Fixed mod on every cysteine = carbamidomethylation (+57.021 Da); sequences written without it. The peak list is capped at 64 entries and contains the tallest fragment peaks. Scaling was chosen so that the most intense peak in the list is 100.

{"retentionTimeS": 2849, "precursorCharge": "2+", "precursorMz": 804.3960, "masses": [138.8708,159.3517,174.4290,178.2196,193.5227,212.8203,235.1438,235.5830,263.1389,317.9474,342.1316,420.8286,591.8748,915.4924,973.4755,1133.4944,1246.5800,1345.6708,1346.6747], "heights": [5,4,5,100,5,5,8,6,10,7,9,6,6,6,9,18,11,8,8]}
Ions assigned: 973.4755: y7; 1133.4944: y8 +C; 1246.5800: y9 +L; 1345.6708: y10 +V; 263.1389: b2 +YV; 235.1438: a2; 1346.6747: y10 iso1
Proposed sequence: YVVLCESPQDK[GG]R - highly likely
PTMs: a diglycine remnant of ubiquitin on K11
Elemental formula: C68H110N20O23S
Calculated monoisotopic mass: 1606.7773 Da
Precursor mass error: +0.1 ppm
Explained intensity: 30%
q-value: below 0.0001
Source protein: TBC1 domain family member 15 (TBC1D15, Q8TC07)
Position in protein: 180-191
Observed mass: 1606.777 Da
Residues the ladder does not order: Y1-V2, E6-R12

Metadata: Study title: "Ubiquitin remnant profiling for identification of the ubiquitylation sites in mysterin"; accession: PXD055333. The sample originates from Homo sapiens. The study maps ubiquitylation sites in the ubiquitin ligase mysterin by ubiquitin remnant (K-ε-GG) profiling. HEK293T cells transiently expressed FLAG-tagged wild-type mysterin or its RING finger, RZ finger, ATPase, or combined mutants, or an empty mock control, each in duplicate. Experimental condition: strain: HEK293T; material: cells; genotype: mysterin wild type overexpression; extract: K-ε-GG ubiquitin remnant peptide enrichment. Protein cleavage by trypsin. MS2 spectra: HCD, acquired on Orbitrap Fusion Lumos.